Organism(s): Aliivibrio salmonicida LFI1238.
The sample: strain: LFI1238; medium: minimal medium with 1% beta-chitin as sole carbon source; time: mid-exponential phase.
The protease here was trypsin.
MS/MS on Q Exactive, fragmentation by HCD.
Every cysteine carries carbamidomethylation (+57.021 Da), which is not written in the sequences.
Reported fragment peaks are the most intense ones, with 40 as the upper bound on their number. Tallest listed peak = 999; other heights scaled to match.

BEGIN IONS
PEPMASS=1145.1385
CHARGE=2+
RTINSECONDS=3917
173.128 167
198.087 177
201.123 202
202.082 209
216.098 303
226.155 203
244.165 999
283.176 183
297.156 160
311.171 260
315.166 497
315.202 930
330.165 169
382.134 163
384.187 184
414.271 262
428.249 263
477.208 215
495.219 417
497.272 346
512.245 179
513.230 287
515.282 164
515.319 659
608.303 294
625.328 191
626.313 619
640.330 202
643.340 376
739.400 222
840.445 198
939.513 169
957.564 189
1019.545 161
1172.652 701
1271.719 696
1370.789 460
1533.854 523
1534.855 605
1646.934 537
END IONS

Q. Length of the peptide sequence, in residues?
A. 22 residues.

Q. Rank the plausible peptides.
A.
1. GASISNILYVVSQSELITVAPK - 0.99

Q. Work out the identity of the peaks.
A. 173.128 int. SI-CO | 198.087 b3-H2O | 201.123 int. SI | 202.082 int. SN | 216.098 b3 | 226.155 y2-H2O | 244.165 y2 | 297.156 int. ISN-H2O | 311.171 b4-H2O | 315.166 int. ISN | 315.202 y3 | 330.165 int. SEL | 414.271 y4 | 428.249 int. ISNI | 512.245 b6-H2O | 513.230 b6-NH3 | 515.319 y5 | 625.328 b7-H2O | 626.313 b7-NH3 | 643.340 b7 | 739.400 b8-NH3 | 957.564 y9 | 1172.652 y11 | 1271.719 y12 | 1370.789 y13 | 1533.854 y14 | 1534.855 y14 iso1 | 1646.934 y15

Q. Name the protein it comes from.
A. Probable HTH-type transcriptional regulator LeuO (leuO, B6EMM9), residues 239 to 260.

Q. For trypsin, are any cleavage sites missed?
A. It has none.

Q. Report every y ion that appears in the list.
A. y2, y3, y4, y5, y9, y11, y12, y13, y14 and y15.